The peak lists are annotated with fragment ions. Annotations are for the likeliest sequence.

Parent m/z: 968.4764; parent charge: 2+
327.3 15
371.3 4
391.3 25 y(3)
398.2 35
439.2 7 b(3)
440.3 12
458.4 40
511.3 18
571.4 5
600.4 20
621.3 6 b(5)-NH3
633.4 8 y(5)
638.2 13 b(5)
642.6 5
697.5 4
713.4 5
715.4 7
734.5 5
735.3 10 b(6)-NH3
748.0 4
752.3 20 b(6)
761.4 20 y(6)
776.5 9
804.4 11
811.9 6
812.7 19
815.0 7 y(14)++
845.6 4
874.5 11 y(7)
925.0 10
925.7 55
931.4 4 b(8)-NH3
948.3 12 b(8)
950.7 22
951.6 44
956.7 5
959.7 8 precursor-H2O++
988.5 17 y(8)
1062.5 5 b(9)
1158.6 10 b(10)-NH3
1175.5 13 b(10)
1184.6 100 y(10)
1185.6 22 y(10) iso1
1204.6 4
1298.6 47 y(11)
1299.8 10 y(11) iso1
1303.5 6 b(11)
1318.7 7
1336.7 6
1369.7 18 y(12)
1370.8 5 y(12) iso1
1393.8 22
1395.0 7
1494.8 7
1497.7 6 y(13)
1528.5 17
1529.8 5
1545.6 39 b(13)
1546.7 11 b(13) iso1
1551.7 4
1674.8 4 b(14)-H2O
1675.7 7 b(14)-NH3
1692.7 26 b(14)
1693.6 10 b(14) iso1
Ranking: {"C(+57.02)FMQANPVNIQEIFPK": "99%"}
Modifications: carbamidomethylation on C1
Monoisotopic mass: 1934.9383 Da
Matched intensity: 53%
Bonds covered: 11 of 15
From protein: Alpha-1,3-mannosyltransferase MNN1 (MNN1, P39106)
Position in protein: 192-207
Observed mass: 1934.938 Da

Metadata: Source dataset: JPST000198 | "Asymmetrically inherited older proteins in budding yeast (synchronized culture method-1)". The sample comes from Saccharomyces cerevisiae. Experimental condition: material: daughter cells; treatment: alpha-factor synchronization; time: one cell cycle after G1 release; fraction: fraction 9. Digestion enzyme: trypsin. The instrument used was LTQ Orbitrap. Fragments were measured at unit resolution, so match them within 0.5 m/z.